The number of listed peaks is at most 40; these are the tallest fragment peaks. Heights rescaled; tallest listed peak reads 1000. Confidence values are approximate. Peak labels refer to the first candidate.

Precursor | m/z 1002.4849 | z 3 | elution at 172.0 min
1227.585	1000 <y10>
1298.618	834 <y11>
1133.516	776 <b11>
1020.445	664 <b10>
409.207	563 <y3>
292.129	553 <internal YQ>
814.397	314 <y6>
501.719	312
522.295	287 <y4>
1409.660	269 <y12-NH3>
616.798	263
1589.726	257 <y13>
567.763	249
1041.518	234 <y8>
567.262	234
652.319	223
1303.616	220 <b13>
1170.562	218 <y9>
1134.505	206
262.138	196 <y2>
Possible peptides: {"TATNM[+15.9949]VNNSAIVAIYQAGENIYELFDK": "90%"}
Modifications: oxidation on M5
Precursor mass error: -5.3 ppm
Matched intensity: 81%
Measured neutral mass: 3004.433 Da
Order not fixed by the main ion series: T1-A10, V12-A13, Y15-Q16, N20-I21, Y22-E23, D26-K27

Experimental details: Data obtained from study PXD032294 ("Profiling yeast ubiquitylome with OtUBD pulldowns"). Species: Saccharomyces cerevisiae. Sample details: material: whole cell lysate, affinity pulldown eluate; medium: YPD; time: mid-exponential phase. Protease for the digest: trypsin. Tandem mass spectra were obtained on Q Exactive.